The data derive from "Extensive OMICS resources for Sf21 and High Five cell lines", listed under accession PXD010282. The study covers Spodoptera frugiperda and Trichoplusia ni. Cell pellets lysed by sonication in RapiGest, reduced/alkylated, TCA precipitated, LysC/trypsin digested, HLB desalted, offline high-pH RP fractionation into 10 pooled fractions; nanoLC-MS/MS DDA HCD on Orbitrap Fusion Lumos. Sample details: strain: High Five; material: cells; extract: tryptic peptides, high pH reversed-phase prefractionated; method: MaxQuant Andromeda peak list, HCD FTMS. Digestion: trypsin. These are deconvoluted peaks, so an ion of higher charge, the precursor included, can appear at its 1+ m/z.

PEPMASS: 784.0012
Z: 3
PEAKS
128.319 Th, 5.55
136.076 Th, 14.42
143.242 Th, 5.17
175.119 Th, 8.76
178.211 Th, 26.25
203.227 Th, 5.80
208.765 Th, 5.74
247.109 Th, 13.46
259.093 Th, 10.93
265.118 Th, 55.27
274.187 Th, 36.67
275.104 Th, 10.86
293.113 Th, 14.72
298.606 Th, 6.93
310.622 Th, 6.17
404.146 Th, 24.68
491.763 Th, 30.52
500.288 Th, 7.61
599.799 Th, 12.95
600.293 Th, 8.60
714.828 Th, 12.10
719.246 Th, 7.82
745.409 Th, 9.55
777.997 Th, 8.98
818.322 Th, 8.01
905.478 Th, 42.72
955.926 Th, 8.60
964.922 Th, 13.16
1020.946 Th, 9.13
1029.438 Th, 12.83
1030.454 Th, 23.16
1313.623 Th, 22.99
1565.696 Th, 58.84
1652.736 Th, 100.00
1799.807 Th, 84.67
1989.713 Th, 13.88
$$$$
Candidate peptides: {"EYEEFSHDDTDYYRPEVR": "99%"}
Mods: none
Error: -0.2 ppm
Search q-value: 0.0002
Observed mass: 2348.982 Da
Order taken from the database: E1-Y2, T10-D11, Y12-R14, P15-E16
Fragment assignments:
1652.736: y13
1799.807: y14
1565.696: y12
265.118: a2
274.187: y2
491.763: y7 2+
404.146: b3-H2O
1313.623: y10
293.113: b2
136.076: imm. Y
964.922: y15 2+
599.799: y9 2+
1029.438: y16 2+
714.828: y11 2+
259.093: internal EE
275.104: b2-H2O
1020.946: y16-NH3 2+
777.997: parent-H2O 3+
175.119: y1
955.926: y15-H2O 2+
500.288: y4